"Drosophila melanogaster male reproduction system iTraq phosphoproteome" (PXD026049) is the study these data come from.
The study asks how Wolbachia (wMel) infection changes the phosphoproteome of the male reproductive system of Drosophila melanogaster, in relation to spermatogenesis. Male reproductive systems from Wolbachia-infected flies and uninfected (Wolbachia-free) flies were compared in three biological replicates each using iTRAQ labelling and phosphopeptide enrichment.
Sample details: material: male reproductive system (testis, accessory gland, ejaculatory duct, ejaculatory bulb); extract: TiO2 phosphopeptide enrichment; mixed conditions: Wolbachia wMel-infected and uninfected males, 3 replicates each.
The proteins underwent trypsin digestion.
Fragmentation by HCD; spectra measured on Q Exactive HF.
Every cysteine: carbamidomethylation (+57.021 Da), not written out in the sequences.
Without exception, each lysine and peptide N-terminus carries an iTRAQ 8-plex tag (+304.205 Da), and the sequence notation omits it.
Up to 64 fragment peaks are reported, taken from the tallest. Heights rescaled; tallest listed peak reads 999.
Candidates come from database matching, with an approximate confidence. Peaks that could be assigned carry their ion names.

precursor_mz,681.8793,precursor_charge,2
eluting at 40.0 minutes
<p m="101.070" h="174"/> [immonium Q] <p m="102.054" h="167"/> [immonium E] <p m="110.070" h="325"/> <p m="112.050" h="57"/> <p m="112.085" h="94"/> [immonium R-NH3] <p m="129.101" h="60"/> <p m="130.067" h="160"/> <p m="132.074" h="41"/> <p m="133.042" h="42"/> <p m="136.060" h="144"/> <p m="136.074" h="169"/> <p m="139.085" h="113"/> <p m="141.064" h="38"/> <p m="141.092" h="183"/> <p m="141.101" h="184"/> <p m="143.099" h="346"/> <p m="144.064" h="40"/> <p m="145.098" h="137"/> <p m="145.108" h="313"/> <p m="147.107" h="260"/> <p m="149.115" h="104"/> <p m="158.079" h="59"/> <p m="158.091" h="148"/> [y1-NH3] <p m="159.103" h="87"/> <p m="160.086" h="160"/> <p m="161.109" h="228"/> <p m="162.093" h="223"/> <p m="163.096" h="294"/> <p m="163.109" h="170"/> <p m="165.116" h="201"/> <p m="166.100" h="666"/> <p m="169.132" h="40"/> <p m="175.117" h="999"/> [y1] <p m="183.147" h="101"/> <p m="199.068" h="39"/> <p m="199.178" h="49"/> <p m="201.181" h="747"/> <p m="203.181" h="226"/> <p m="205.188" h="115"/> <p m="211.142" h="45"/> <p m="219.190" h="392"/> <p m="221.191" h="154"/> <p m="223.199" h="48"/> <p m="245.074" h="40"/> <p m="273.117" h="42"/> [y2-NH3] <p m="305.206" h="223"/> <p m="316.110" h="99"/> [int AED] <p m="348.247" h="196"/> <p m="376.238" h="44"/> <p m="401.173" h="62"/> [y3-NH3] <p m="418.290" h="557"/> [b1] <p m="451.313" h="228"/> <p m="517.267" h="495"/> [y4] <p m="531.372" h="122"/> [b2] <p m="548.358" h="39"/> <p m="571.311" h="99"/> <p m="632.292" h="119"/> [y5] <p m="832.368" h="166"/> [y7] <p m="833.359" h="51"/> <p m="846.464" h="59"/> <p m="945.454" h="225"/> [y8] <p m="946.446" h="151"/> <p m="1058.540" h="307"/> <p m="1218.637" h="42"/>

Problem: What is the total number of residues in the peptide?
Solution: 9 residues long.

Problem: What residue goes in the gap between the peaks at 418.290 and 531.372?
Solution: Gap 113.082: leucine or isoleucine (L/I), residue mass 113.084.

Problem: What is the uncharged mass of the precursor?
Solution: The m/z less the proton mass (1.00728), all multiplied by 2, is 1361.744 Da.

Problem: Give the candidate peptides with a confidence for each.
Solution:
#1 LIAEDVQDR	99%